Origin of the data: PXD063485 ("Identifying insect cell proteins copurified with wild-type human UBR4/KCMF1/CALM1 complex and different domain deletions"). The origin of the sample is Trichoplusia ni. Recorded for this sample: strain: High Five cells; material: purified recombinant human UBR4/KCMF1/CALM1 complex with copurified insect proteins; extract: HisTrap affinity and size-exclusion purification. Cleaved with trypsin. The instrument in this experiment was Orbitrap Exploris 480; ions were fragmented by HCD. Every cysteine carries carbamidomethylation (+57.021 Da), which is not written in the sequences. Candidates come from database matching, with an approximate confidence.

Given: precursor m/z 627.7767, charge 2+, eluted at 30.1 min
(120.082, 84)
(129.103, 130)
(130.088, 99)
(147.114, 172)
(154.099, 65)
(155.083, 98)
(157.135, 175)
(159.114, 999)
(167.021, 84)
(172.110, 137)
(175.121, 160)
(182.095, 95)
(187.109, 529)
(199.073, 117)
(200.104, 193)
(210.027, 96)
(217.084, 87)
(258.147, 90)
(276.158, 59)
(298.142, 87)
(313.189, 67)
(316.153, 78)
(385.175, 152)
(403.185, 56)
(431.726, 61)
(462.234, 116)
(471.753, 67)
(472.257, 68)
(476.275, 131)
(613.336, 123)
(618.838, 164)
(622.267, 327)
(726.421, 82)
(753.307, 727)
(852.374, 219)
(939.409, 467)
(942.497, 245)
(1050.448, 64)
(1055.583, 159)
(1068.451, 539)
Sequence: SVESVMCASER - 99%
Calculated monoisotopic mass: 1253.5380 Da
Intensity explained: 63%
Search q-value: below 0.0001
Protein match: Talin-1 isoform X1 (LOC113499982, A0A7E5W6Y1)
Residues: 822-832
Measured neutral mass: 1253.539 Da
Order taken from the database: S1-V2, A8-E10
What each peak is:
159.114: a2
175.121: y1
187.109: b2
199.073: internal ES-H2O
217.084: internal ES
298.142: b3-H2O
316.153: b3
385.175: b4-H2O
403.185: b4
462.234: y4
622.267: y5
753.307: y6
852.374: y7
939.409: y8
1050.448: y9-H2O
1068.451: y9